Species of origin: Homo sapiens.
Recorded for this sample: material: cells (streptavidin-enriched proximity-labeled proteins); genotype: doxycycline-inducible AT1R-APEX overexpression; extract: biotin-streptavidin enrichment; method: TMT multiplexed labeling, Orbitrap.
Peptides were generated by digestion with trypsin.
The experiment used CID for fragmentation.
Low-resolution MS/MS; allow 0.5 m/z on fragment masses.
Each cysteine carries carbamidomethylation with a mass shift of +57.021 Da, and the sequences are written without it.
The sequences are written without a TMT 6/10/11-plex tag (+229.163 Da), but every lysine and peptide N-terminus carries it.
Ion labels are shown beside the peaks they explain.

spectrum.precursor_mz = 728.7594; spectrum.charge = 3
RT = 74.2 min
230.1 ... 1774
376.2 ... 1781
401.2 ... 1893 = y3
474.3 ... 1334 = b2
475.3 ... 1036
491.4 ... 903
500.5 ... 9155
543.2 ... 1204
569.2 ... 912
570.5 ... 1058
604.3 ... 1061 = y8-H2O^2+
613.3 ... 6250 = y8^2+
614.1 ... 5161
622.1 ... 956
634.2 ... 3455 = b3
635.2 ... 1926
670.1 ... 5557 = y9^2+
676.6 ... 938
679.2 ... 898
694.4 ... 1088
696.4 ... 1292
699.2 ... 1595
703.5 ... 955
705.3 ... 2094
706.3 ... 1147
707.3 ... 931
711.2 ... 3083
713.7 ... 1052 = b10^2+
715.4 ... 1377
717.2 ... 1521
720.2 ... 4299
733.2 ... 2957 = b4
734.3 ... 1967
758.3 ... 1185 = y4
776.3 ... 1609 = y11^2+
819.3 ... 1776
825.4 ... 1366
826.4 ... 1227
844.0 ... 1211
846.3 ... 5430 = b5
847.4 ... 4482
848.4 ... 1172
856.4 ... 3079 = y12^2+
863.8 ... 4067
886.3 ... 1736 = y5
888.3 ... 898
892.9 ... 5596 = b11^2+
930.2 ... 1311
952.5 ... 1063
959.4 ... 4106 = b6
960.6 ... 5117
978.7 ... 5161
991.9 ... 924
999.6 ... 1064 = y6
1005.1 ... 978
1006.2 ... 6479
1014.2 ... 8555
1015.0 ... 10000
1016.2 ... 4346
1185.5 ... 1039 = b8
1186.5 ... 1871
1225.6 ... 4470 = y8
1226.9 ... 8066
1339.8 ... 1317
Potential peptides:
- PFCVILPEIQKPER - 99%
Formula: C95[13C]8H168N22[15N]2O25S | Monoisotopic mass: 2183.2542 Da | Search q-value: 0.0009 | Species: Homo sapiens | Measured neutral mass: 2183.256 Da | Residues the ladder does not order: P1-F2, P7-E8, P12-R14